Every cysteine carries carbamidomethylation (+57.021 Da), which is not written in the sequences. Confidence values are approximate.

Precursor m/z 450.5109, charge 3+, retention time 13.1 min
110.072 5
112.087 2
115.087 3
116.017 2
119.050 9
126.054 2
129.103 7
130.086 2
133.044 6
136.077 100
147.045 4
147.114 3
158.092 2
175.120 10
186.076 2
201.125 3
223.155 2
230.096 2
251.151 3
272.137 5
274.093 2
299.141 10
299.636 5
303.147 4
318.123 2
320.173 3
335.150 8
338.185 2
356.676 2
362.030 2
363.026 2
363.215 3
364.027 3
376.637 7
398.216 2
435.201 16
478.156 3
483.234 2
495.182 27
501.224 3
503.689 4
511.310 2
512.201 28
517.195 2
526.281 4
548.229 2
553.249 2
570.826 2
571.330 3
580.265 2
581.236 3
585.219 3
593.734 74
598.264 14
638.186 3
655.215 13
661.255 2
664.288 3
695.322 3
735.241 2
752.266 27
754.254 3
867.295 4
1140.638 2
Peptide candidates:
- YYRDPCCCR (prob. 0.99)
Mods: only the fixed ones
Elemental formula: C54H80N18O17S3
Matched intensity: 79%
Peak assignments:
136.077	immonium Y
593.734	y8++
512.201	y7++
495.182	y3
752.266	y5
435.201	int. YRD
598.264	b4
655.215	y4
299.141	a2
175.120	y1
335.150	y2
376.637	y5++
133.044	immonium C(cam)
299.636	b4++
272.137	int. RD
503.689	y7-NH3++
867.295	y6
585.219	y8-NH3++
581.236	b4-NH3
638.186	y4-NH3
478.156	y3-NH3
320.173	int. YR
695.322	b5
318.123	y2-NH3
112.087	immonium R-NH3
158.092	y1-NH3
483.234	b3
735.241	y5-NH3

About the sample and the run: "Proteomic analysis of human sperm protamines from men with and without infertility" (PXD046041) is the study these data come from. Taxon: Homo sapiens. Enzyme: trypsin. Spectrometer: Orbitrap Fusion Lumos.